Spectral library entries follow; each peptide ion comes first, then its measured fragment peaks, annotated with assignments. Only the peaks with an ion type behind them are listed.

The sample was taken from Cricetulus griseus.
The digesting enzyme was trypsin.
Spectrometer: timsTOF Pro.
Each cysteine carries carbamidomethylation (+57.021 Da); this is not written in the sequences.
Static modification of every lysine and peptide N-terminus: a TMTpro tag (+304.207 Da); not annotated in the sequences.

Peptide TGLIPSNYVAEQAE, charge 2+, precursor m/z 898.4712
101.071 2 Imm-Q
136.076 48 Imm-Y
299.137 4 int(PSN)
329.147 2 y3-H2O
365.147 3 int(SNY)
462.195 6 int(PSNY)
689.448 100 b4
786.510 3 b5
969.570 6 b7-H2O
987.579 17 b7
1150.642 61 b8
1231.713 4 b9-H2O
1249.712 5 b9
1320.756 7 b10
1648.889 14 b13
Reliability: firm